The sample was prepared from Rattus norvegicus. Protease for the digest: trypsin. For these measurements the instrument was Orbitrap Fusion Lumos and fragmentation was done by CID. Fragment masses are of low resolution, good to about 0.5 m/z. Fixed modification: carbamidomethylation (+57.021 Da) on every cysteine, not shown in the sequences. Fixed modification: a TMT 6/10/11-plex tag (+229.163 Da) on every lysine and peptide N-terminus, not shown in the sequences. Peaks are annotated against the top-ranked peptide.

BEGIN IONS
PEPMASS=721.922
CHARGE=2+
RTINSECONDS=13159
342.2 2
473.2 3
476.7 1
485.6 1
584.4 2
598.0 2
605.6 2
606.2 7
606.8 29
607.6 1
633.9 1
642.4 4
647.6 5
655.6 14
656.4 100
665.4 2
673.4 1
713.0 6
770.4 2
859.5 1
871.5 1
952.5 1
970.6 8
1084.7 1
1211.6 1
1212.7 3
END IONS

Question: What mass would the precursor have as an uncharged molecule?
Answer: First m/z − 1.00728, then × 2: 1441.829 Da.

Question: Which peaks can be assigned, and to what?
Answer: y4 (473.2), b4 (584.4), y6-NH3 (656.4), precursor-H2O++ (713.0), b6 (770.4), b7 (871.5), b8 (970.6), b9 (1084.7), b10 (1212.7)

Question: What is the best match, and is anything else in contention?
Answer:
1) LAAVDATVNQVL [confident]

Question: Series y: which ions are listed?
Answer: y4.

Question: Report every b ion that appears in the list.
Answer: b4, b6, b7, b8, b9 and b10.

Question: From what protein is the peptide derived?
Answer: Protein disulfide-isomerase A6 (Pdia6, Q63081), residues 217 to 228.